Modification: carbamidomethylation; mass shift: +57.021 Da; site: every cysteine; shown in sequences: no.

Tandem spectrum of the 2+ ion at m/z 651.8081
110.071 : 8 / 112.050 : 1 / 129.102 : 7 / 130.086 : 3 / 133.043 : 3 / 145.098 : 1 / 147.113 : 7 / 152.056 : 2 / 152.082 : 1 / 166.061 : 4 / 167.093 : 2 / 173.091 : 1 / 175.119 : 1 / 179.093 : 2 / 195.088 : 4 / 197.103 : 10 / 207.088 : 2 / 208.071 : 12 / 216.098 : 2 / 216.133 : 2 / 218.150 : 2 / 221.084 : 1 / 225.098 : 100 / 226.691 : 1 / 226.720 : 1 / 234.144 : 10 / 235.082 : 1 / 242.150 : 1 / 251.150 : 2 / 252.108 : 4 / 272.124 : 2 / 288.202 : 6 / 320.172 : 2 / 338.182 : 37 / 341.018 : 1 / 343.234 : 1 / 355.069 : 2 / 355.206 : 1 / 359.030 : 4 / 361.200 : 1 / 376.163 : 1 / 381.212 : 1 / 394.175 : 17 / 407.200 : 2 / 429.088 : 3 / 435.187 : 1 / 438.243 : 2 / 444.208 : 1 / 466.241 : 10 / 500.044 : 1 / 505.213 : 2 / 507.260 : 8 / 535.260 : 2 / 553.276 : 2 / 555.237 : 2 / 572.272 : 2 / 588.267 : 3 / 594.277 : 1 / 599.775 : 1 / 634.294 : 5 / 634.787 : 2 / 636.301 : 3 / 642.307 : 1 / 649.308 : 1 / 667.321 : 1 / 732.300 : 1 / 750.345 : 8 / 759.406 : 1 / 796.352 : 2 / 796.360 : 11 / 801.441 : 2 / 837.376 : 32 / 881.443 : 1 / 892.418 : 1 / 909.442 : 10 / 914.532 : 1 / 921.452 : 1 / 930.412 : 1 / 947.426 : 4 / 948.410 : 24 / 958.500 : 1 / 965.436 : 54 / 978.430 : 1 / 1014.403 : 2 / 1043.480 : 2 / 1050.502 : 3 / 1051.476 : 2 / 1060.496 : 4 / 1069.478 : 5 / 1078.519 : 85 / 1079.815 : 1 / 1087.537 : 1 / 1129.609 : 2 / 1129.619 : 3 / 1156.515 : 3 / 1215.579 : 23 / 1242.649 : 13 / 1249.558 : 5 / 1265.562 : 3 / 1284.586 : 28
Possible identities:
1. SHIQSNELCSK, probability 0.99
Modifications: only the fixed ones
Formula: C52H87N17O20S
Mass error: -1.3 ppm
Backbone bonds with an ion: 10 of 10
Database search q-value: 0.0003
Organism: Homo sapiens
Observed mass: 1301.602 Da
Peptide ends: one end was not made by the enzyme
Labelled peaks: y1 at 147.113, y2 at 234.144, y3 at 394.175, y4 at 507.260, y5 at 636.301, y6 at 750.345, y7 at 837.376, y8 at 965.436, y9 at 1078.519, y10 at 1215.579, b2 at 225.098, b3 at 338.182, b4 at 466.241, b5 at 553.276, b6 at 667.321, b7 at 796.360, b8 at 909.442, b9 at 1069.478, b10 at 1156.515, y1-H2O at 129.102, y1-NH3 at 130.086, y2-H2O at 216.133, y3-H2O at 376.163, y8-H2O at 947.426, y8-NH3 at 948.410, y10-NH3 2+ at 599.775, b2-H2O at 207.088, b3-H2O at 320.172, b5-H2O at 535.260, b6-H2O at 649.308, b8-NH3 at 892.418, a2 at 197.103, a4 at 438.243, a8 at 881.443, int. QS at 216.098, int. IQ at 242.150, int. HI at 251.150, int. SNEL at 444.208, immonium H at 110.071, immonium C(cam) at 133.043

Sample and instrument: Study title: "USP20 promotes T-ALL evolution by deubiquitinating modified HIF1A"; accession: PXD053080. The sample is from Homo sapiens. Sample conditions: material: cell lysate immunoprecipitate; genotype: USP20-Flag overexpression; treatment: anti-Flag (USP20-Flag) pull-down. The digesting enzyme was trypsin. Instrument: Orbitrap Exploris 480. Multiply charged fragments may be listed at their singly charged m/z, since the data were charge-deconvoluted.